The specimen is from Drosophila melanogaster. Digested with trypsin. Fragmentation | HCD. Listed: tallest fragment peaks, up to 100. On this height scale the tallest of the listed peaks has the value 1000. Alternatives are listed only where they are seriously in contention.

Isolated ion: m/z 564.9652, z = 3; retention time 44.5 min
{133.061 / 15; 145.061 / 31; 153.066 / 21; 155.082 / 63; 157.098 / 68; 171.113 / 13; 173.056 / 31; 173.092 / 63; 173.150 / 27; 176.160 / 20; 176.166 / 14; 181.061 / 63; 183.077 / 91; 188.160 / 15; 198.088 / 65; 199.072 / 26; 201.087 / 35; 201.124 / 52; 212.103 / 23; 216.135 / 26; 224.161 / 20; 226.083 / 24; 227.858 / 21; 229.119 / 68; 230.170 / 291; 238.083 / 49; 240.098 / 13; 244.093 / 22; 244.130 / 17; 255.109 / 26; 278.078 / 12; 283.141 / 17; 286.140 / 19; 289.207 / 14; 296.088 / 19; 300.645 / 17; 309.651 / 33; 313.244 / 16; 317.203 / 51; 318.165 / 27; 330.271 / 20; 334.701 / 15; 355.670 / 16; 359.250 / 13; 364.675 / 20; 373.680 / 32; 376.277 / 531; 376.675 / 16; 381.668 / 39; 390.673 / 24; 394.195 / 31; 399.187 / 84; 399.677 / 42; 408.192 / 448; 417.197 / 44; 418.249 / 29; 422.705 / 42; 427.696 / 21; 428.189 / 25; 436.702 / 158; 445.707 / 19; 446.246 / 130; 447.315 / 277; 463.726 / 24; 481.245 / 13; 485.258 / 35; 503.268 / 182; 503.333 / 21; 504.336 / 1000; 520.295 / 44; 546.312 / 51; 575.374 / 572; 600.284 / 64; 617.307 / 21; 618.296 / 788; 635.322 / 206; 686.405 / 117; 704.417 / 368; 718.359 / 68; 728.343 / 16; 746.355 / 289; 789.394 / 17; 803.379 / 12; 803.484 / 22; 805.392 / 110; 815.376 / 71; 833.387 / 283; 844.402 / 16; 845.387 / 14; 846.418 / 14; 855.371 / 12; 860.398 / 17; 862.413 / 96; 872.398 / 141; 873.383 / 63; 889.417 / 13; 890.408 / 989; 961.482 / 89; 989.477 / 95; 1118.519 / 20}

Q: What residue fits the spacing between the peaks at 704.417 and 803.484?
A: The gap equals 99.067 and corresponds to valine (V), which has a residue mass of 99.068.

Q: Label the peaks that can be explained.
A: 376.277 is y1, 447.315 is y2, 224.161 is y2^2+, 504.336 is y3, 575.374 is y4, 704.417 is y5, 803.484 is y6, 317.203 is b1, 446.246 is b2, 503.268 is b3, 618.296 is b4, 746.355 is b5, 833.387 is b6, 890.408 is b7, 989.477 is b8, 1118.519 is b9, 359.250 is y1-NH3, 686.405 is y5-H2O, 485.258 is b3-H2O, 600.284 is b4-H2O, 728.343 is b5-H2O, 815.376 is b6-H2O, 872.398 is b7-H2O, 873.383 is b7-NH3, 289.207 is a1, 418.249 is a2, 718.359 is a5, 805.392 is a6, 862.413 is a7, 961.482 is a8, 145.061 is internal SG, 157.098 is internal GV, 173.056 is internal GD, 173.092 is internal EA-CO, 183.077 is internal EA-H2O, 201.087 is internal EA, 201.124 is internal VE-CO, 229.119 is internal VE, 244.093 is internal DQ, 244.130 is internal SGV, 286.140 is internal GVE, 230.170 is intact tag

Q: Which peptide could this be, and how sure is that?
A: (tmt)-SEGDQSGVEAGAK(tmt)
ID confidence: confident, 99%

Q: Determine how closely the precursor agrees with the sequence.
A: The calculated m/z is 564.9650, so the error is +0.3 ppm.